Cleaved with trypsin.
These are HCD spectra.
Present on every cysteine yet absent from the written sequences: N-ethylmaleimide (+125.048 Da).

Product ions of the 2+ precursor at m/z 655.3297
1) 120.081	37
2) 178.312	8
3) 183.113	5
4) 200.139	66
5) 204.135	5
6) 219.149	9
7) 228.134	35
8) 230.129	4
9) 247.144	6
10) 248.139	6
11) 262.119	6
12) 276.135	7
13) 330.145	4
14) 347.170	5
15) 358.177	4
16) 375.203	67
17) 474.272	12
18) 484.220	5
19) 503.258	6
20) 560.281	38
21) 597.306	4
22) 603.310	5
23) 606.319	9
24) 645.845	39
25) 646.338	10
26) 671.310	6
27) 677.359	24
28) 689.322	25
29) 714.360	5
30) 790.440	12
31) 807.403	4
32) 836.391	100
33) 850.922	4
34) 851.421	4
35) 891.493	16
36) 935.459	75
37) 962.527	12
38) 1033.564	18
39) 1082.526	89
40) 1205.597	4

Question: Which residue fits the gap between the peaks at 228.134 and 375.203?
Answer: Here the gap is 147.069, a match for phenylalanine (F) with its residue mass of 147.068.

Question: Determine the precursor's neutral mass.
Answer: First m/z − 1.00728, then × 2: 1308.645 Da.

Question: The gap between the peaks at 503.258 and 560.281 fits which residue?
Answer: The distance between the peaks is 57.023, which fits the residue mass of glycine (G), 57.021.

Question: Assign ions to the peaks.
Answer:
mz,ion
204.135,y2
503.258,y6
560.281,y7
689.322,y8
836.391,y9
935.459,y10
1082.526,y11
228.134,b2
375.203,b3
474.272,b4
807.403,b7
671.310,y8-H2O
358.177,b3-NH3
200.139,a2
219.149,int FV-CO
247.144,int FV
120.081,immonium F

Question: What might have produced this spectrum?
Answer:
  NLFVFEGGGGQGK - 0.99
Likely co-fragmented peptide: QFAATIASSVSAR, charge 2, m/z 654.85; its peaks: b2 276.135, b3 347.170, y6 606.319, y7 677.359, y8 790.440, y9 891.493, y10 962.527, y11 1033.564